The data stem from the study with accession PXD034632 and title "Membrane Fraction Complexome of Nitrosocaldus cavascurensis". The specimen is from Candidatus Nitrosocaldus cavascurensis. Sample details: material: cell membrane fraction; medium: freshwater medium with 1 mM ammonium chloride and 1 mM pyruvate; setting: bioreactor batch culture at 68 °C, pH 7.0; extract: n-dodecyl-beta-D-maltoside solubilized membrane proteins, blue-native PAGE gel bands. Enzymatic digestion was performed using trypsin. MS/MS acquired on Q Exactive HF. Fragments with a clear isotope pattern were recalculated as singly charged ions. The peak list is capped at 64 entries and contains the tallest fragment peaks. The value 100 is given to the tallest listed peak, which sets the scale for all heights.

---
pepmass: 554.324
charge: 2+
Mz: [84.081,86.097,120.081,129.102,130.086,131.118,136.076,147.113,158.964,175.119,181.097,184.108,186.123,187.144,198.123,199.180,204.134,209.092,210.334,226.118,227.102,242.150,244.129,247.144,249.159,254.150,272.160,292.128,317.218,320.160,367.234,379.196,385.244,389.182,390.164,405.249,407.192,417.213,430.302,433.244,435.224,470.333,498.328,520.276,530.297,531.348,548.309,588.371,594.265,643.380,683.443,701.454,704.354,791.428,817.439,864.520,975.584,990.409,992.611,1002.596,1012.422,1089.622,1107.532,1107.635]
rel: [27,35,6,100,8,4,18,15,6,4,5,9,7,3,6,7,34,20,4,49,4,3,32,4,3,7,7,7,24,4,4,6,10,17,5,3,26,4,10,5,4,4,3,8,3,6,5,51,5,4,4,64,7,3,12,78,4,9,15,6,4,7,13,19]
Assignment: DKYLGTLLGK
Posterior probability: 99%
Competing matches: none found
PTMs: none
Theoretical neutral mass: 1106.6336 Da
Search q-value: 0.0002
Protein: YNCE-like beta-propeller domain-containing protein (NCAV_0415, A0A2K5APS5)
Order taken from the database: none
Fragment annotation:
y1 +K: 147.113
y2 +G: 204.134
y3 +L: 317.218
y4 +L: 430.302
y5 +T: 531.348
y6 +G: 588.371
y7 +L: 701.454
y8 +Y: 864.520
y9 +K: 992.611
b2 +DK: 244.129
b3 +Y: 407.192
b4 +L: 520.276
b7 +GTL: 791.428
y1-H2O: 129.102
y1-NH3: 130.086
y2-H2O: 186.123
y7-H2O: 683.443
y9-NH3: 975.584
b2-H2O: 226.118
b2-NH3: 227.102
b3-H2O: 389.182
b3-NH3: 390.164
a3: 379.196
precursor: 1107.635
internal LGT-H2O: 254.150
internal LGT: 272.160
internal LGTL: 385.244
internal KYL: 405.249
internal YLGT: 435.224
imm. K-NH3: 84.081
imm. L/I: 86.097
imm. Y: 136.076